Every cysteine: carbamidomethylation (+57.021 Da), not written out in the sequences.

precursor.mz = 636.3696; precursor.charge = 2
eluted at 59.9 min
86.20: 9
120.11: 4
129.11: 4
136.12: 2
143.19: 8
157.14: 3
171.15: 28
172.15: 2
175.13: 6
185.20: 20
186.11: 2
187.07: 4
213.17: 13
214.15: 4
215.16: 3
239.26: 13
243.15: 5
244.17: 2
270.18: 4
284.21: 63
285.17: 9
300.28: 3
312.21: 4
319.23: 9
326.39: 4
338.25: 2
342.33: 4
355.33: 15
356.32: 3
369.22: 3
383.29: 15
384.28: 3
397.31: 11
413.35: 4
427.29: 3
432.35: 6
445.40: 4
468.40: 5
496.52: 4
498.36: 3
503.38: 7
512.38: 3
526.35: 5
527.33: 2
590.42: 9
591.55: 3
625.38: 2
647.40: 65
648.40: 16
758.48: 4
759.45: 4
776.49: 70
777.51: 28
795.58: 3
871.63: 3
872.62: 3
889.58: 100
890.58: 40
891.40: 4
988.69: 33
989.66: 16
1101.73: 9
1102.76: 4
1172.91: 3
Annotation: y1 = 175.13; y3 = 319.23; y4 = 432.35; y5 = 503.38; y6 = 590.42; y7 = 647.40; y8 = 776.49; y9 = 889.58; y9++ = 445.40; y10 = 988.69; y11 = 1101.73; b2 = 171.15; b3 = 284.21; b4 = 383.29; b5 = 496.52; b6 = 625.38; y1-H2O = 157.14; y8-H2O = 758.48; y9-H2O = 871.63; a2 = 143.19; a4 = 355.33; a5 = 468.40; immonium L/I = 86.20; b4 iso1 = 384.28; y6 iso1 = 591.55; y7 iso1 = 648.40; y8 iso1 = 777.51; y9 iso1 = 890.58; y10 iso1 = 989.66; y11 iso1 = 1102.76
Proposed peptides:
- VALVLEGSAIGSR - very strong
PTMs: none
Calculated monoisotopic mass: 1270.7245 Da
Mass error: +0.1 ppm
Bond coverage: 10 of 12
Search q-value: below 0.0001
Protein match: Apicomplexan specific coiled coil protein (TGME49_269330, A0A125YPX2)
Protein positions: 228-240
Organism: Toxoplasma gondii
Neutral mass: 1270.725 Da
Stretches of unproven order: V1-A2, G11-S12

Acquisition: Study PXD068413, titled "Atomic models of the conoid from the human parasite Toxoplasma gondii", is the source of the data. The sample was prepared from Toxoplasma gondii. The peptides come from proteins digested with trypsin. Note that the instrument was Orbitrap Eclipse. Fragment tolerance: 0.5 m/z.